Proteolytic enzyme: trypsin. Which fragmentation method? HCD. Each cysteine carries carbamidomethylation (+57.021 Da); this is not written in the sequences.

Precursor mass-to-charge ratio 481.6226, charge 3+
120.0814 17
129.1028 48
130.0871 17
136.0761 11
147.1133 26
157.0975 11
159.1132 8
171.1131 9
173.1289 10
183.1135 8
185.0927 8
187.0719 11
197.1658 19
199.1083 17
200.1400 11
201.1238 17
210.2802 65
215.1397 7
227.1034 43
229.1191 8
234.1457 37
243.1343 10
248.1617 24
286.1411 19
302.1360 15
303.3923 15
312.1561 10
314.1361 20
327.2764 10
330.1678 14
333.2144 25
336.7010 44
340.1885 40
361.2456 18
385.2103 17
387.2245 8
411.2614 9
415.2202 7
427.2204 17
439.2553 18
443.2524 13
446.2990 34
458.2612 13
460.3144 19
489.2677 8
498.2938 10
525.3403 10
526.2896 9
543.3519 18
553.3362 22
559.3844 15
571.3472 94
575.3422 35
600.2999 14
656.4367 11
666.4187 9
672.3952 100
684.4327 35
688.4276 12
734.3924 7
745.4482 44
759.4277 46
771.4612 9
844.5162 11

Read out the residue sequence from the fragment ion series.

The neutral mass calculated from the precursor m/z 481.6226 and charge 3+ is 1441.846 Da.

y ladder, read from the C-terminal end, beginning with water plus a proton (19.018):
y1 147.1133: +128.0955 = K
y2 234.1457: +87.0324 = S
y3 333.2144: +99.0687 = V
y4 446.2990: +113.0846 = L/I
y5 575.3422: +129.0432 = E
y6 672.3952: +97.0530 = P
y7 759.4277: +87.0325 = S
Difference between MH+ and the last y ion: 683.43 = an unread stretch

b series, read from the N-terminus, starting from a proton (1.007):
b 458.2612: +457.2539 = an unread stretch
b 571.3472: +113.0860 = L/I
b 684.4327: +113.0855 = L/I
b 771.4612: +87.0285 = S

Together the steps give [gap 457.2539]LLSPELVSK, with each open stretch written as its mass. I and L are not distinguished.

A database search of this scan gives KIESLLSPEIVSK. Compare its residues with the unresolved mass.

457.2539 = KIES (calculated 457.254)
Its calculated mass is 1441.839 Da, and the precursor gives 1441.846.

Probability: 99%
Interpreted peaks: 129.1028 y1-H2O+; 130.0871 y1-NH3+; 147.1133 y1+; 157.0975 SP-CO internal; 173.1289 SL-CO internal; 183.1135 SL-H2O internal; 185.0927 SP internal; 199.1083 PE-CO internal; 201.1238 SL internal; 215.1397 y4-NH3++; 227.1034 PE internal; 234.1457 y2+; 243.1343 IE internal; 312.1561 IES-H2O internal; 314.1361 SPE internal; 330.1678 IES internal; 333.2144 y3+; 336.7010 y6++; 340.1885 PEI internal; 411.2614 LLSP internal; 427.2204 LSPE internal; 439.2553 PEIV internal; 443.2524 IESL internal; 446.2990 y4+; 458.2612 b4+; 526.2896 PEIVS internal; 543.3519 a5+; 553.3362 b5-H2O+; 571.3472 b5+; 575.3422 y5+; 656.4367 a6+; 666.4187 b6-H2O+; 672.3952 y6+; 684.4327 b6+; 759.4277 y7+; 771.4612 b7+
Looks chimeric with: VSDLGQVGEVVITK (3+), giving 248.1617 y2+; 302.1360 b3+; 361.2456 y3+; 415.2202 b4+; 460.3144 y4+; 559.3844 y5+; 600.2999 b6+; 688.4276 y6+; 745.4482 y7+; 844.5162 y8+